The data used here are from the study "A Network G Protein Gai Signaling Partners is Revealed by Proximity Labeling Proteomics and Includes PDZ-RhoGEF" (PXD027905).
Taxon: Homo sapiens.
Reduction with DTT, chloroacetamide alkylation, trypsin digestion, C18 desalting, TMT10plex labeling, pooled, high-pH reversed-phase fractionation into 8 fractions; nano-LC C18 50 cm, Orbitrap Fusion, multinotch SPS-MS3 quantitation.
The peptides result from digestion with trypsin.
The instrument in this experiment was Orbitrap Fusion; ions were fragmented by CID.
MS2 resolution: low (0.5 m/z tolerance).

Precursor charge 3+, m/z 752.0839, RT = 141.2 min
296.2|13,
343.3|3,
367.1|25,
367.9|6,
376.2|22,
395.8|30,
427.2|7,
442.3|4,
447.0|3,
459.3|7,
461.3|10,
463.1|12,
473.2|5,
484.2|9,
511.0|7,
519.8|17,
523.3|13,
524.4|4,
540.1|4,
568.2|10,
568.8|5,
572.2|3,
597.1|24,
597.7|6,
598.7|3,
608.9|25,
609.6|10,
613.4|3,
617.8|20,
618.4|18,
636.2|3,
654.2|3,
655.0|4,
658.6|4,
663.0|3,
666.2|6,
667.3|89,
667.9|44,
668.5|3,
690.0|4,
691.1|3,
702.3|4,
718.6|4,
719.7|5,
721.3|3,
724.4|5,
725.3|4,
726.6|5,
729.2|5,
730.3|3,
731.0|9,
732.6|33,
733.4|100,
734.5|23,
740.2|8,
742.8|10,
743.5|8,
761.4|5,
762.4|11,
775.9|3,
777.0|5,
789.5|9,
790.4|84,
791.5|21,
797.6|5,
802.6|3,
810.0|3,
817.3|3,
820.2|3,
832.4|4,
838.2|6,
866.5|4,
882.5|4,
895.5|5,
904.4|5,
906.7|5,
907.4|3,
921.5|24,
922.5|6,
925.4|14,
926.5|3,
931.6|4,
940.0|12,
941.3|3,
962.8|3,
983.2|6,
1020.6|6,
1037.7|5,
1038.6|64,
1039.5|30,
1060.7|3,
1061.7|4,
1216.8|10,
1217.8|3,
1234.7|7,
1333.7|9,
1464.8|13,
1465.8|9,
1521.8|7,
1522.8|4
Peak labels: y1 +K[TMT6plex] (376.2), y2 +M[Oxidation] (523.3), y4 +PL (733.4), y4^2 (367.1), y5 +G (790.4), y5^2 (395.8), y6 +M (921.5), y6^2 (461.3), y7 +V (1020.6), y9 +PV (1216.8), b4 (762.4), b5 +Y (925.4), b6 +L (1038.6), b6^2 (519.8), b7^2 +P (568.2), b8 +V (1234.7), b8^2 (617.8), b9 +V (1333.7), b9^2 (667.3), b10 +M (1464.8), b10^2 (732.6), b11 +G (1521.8), b11^2 (761.4), b12^2 +P (810.0), b14^2 +LM[Oxidation] (940.0), b5-H2O (907.4), y9^2 or b8-H2O^2 (608.9), y2 13C (524.4), y4 13C (734.5), y5 13C (791.5), y6 13C (922.5), b5 13C (926.5), b6 13C (1039.5), y9 13C (1217.8), b10 13C (1465.8), b11 13C (1522.8)
Potential peptides:
  [TMT6plex]-EFQQYLPVVMGPLM[Oxidation]K[TMT6plex] (confidence 99%)
Modifications: a TMT 6/10/11-plex tag on the N-terminus, oxidation on M14 and a TMT 6/10/11-plex tag on K15
Calculated mass: 2253.2307 Da
Precursor mass error: -0.4 ppm
Cleavages seen: 11 of 14
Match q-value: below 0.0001
Source protein: Importin-5 (IPO5, O00410)
Position in protein: 618-632
Species: Homo sapiens